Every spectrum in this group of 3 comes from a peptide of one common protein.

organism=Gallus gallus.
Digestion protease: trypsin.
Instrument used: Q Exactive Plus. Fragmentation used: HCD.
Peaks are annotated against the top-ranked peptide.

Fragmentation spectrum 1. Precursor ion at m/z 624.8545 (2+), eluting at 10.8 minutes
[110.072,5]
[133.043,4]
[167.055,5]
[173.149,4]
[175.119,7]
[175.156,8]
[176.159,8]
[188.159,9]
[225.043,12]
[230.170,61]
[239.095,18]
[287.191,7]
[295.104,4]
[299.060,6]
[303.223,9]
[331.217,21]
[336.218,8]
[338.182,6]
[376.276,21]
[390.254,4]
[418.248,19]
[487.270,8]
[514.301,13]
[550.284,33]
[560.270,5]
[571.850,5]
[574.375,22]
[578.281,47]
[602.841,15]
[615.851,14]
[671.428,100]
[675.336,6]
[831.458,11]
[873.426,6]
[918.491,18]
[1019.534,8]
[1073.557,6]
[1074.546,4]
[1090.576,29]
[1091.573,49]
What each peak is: 376.276: y1 +K(tmt); 574.375: y3 +PT; 671.428: y4 +P; 336.218: y4(2+); 831.458: y5 +C(cam); 918.491: y6 +S; 331.217: b1 +(tmt)-T; 418.248: b2 +S; 578.281: b3 +C(cam); 675.336: b4 +P; 873.426: b6 +PT; 560.270: b3-H2O; 303.223: a1; 390.254: a2; 550.284: a3; 615.851: p-H2O(2+); 133.043: imm C(cam); 230.170: tag ion
Possible peptides:
1. (tmt)-TSC(cam)PPTK(tmt) (98%)

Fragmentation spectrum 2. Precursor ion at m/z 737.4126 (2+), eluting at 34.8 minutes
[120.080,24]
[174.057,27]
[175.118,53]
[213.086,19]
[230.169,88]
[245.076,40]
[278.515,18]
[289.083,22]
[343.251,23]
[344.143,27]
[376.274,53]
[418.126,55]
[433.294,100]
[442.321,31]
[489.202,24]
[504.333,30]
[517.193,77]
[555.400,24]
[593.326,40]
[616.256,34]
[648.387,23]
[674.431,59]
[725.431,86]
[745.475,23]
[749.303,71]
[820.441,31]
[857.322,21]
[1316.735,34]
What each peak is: 376.274: y1 +K(tmt); 433.294: y2 +G; 504.333: y3 +A; 674.431: y5 +GI; 745.475: y6 +A; 174.057: b1 +(ac)-M; 418.126: b3 +ED; 517.193: b4 +V; 616.256: b5 +V; 489.202: a4; 344.143: internal EDV; 230.169: tag ion
Possible peptides:
1. (ac)-MEDVVIAGIAGK(tmt) (99%)

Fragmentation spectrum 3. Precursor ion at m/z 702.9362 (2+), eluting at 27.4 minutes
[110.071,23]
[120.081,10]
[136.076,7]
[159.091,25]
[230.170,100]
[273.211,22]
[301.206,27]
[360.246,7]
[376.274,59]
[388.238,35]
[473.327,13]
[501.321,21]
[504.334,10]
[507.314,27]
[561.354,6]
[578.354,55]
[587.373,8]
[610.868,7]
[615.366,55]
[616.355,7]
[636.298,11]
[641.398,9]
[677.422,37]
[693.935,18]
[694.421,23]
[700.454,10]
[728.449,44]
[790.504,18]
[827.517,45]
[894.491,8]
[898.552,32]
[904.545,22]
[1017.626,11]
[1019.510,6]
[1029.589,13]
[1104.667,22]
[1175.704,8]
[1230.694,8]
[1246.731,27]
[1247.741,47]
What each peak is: 376.274: y1 +K(tmt); 507.314: y2 +M; 578.354: y3 +A; 677.422: y4 +V; 790.504: y5 +L; 904.545: y6 +N; 1017.626: y7 +L; 1104.667: y8 +S; 301.206: b1 +(tmt)-A; 388.238: b2 +S; 501.321: b3 +L; 615.366: b4 +N; 728.449: b5 +L; 827.517: b6 +V; 898.552: b7 +A; 1029.589: b8 +M; 273.211: a1; 360.246: a2; 473.327: a3; 587.373: a4; 700.454: a5; 693.935: p-H2O(2+); 694.421: p-NH3(2+); 230.170: tag ion
Possible peptides:
1. (tmt)-ASLNLVAMK(tmt) (99%)

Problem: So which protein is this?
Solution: Fatty acid synthase (FASN, P12276).